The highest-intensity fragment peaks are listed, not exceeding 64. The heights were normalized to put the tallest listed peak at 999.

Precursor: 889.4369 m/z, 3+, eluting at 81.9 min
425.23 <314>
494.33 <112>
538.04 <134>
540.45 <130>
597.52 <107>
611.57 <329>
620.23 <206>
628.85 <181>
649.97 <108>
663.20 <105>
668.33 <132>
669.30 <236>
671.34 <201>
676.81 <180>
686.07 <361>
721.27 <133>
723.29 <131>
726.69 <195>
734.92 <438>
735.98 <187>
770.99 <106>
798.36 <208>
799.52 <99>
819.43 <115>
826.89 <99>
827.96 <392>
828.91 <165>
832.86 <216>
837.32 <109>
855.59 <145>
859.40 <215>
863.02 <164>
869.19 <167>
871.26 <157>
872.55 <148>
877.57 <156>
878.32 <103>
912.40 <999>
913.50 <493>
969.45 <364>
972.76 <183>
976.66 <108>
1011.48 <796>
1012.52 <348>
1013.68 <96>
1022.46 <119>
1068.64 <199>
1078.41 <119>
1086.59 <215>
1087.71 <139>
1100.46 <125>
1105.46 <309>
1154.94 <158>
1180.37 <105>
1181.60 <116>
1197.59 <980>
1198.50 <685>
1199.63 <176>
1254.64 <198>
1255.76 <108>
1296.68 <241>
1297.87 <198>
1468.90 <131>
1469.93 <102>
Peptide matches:
1) GIWHNDNK(+58.01)SFLVWVNEEDHLR | very weak, 35%
Precursor neutral mass: 2665.289 Da
Annotated peaks:
425.23 <314> "y3"
494.33 <112> "b4"
538.04 <134> "unknown"
540.45 <130> "unknown"
597.52 <107> "unknown"
611.57 <329> "unknown"
620.23 <206> "b10-H2O 2+"
628.85 <181> "unknown"
649.97 <108> "unknown"
663.20 <105> "unknown"
668.33 <132> "unknown"
669.30 <236> "y5"
671.34 <201> "unknown"
676.81 <180> "b11-H2O 2+"
686.07 <361> "b11 2+"
721.27 <133> "unknown"
723.29 <131> "b6"
726.69 <195> "unknown"
734.92 <438> "unknown"
735.98 <187> "unknown"
770.99 <106> "unknown"
798.36 <208> "y6"
799.52 <99> "y6 isotope"
819.43 <115> "b13-H2O 2+ or b7-H2O"
826.89 <99> "unknown"
827.96 <392> "unknown"
828.91 <165> "unknown"
832.86 <216> "unknown"
837.32 <109> "b7"
855.59 <145> "unknown"
859.40 <215> "unknown"
863.02 <164> "unknown"
869.19 <167> "unknown"
871.26 <157> "unknown"
872.55 <148> "unknown"
877.57 <156> "unknown"
878.32 <103> "unknown"
912.40 <999> "y7"
913.50 <493> "y7 isotope"
969.45 <364> "unknown"
972.76 <183> "y15 2+"
976.66 <108> "unknown"
1011.48 <796> "y8"
1012.52 <348> "y8 isotope"
1013.68 <96> "unknown"
1022.46 <119> "unknown"
1068.64 <199> "unknown"
1078.41 <119> "unknown"
1086.59 <215> "unknown"
1087.71 <139> "unknown"
1100.46 <125> "unknown"
1105.46 <309> "unknown"
1154.94 <158> "unknown"
1180.37 <105> "unknown"
1181.60 <116> "unknown"
1197.59 <980> "y9"
1198.50 <685> "y9 isotope"
1199.63 <176> "unknown"
1254.64 <198> "unknown"
1255.76 <108> "unknown"
1296.68 <241> "y10"
1297.87 <198> "y10 isotope"
1468.90 <131> "unknown"
1469.93 <102> "unknown"

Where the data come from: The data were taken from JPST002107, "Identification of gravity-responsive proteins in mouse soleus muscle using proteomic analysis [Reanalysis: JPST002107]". The specimen is from Mus musculus. Protease: trypsin. Run on LTQ Orbitrap Elite, fragmented with CID. Expect fragment mass errors of up to 0.5 m/z.